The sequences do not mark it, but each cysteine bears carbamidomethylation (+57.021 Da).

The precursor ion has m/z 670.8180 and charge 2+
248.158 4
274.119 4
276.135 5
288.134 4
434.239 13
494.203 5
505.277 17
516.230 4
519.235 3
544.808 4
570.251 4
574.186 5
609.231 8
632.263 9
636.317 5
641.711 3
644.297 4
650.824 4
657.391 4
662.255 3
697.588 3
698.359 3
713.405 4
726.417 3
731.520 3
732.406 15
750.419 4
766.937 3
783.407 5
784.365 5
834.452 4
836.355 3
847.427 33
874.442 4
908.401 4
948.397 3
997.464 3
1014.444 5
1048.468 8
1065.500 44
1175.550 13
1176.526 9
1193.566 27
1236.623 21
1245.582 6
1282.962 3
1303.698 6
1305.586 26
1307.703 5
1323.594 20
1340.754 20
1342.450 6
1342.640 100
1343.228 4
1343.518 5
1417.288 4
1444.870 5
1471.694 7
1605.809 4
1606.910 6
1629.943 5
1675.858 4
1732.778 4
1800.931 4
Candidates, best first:
1) FQW[Dioxidation]DLNAWTK [90%]
Modifications: dioxidation on W3
Chemical formula: C63H85N15O18
Share of listed intensity explained: 35%
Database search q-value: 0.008
From protein: Transcription intermediary factor 1-beta (Trim28, Q62318)
Taxon: Mus musculus
Measured neutral mass: 1339.621 Da
Identified fragments: y2 at 248.158; b2 at 276.135; y3 at 434.239; b3 at 494.203; y4 at 505.277; b4 at 609.231; y6 at 732.406; b6 at 836.355; y7 at 847.427; y8-NH3 at 1048.468; y8 at 1065.500; y9-H2O at 1175.550; b9-H2O at 1176.526; y9 at 1193.566

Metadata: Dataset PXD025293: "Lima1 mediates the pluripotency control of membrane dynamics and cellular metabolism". Species of origin: Mus musculus. Sample conditions: treatment: proximity-dependent biotinylation of Lima1 interactors; extract: anti-biotin antibody enrichment of biotinylated peptides. enzyme=trypsin. Acquisition was done on timsTOF Pro. Fragments with a clear isotope pattern were recalculated as singly charged ions.